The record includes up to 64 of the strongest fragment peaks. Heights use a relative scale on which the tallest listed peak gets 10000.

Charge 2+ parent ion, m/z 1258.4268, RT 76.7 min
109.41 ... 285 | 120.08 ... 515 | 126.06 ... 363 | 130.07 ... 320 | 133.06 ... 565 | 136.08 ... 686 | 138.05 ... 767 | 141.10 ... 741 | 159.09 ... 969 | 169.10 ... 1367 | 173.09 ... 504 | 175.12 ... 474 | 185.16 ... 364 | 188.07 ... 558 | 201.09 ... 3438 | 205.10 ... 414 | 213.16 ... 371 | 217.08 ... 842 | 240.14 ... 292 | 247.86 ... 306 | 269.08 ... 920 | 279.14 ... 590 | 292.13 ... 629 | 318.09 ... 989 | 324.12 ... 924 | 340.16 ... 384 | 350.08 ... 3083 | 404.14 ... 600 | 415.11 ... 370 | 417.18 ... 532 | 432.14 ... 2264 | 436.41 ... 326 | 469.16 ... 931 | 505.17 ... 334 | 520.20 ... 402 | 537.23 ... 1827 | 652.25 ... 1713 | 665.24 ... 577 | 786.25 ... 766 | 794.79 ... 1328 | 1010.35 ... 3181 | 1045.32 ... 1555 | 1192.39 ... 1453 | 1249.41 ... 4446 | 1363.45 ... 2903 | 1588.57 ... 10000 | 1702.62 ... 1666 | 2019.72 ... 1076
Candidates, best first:
1. AEC(+45.99)FPAC(+45.99)NPQNGFC(+45.99)EDDNVC(+45.99)R | 99%
Modified residues: methylthio (MMTS) blocking on C3, methylthio (MMTS) blocking on C7, methylthio (MMTS) blocking on C14 and methylthio (MMTS) blocking on C20; Calculated monoisotopic mass: 2514.8322 Da; Precursor error: +2.7 ppm; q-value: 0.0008; Protein's organism: Homo sapiens; Neutral mass: 2514.839 Da; Residues the ladder does not order: A1-E2, P5-A6, P9-Q10, C14-D16, N18-V19
Interpreted peaks: 120.08: imm F | 141.10: internal-PA-CO | 169.10: internal-PA | 173.09: a2 | 175.12: y1 | 201.09: b2 | 205.10: internal-GF | 318.09: internal-PAC(+45.99) | 324.12: y2 | 340.16: internal-NPQ | 350.08: b3 | 432.14: internal-PAC(+45.99)N | 520.20: y4-NH3 | 537.23: y4 | 652.25: y5 | 665.24: b6 | 794.79: y13 2+ | 1010.35: y17 2+ | 1045.32: y8 | 1192.39: y9 | 1249.41: y10 | 1363.45: y11 | 1588.57: y13 | 1702.62: y14 | 2019.72: y17

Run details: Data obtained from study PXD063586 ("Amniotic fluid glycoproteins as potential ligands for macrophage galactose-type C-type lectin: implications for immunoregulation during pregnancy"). Material from Homo sapiens was analysed. Recorded for this sample: material: amniotic fluid. Proteins were subjected to digestion with trypsin. The mass spectrometer used for acquisition was Orbitrap Exploris 480.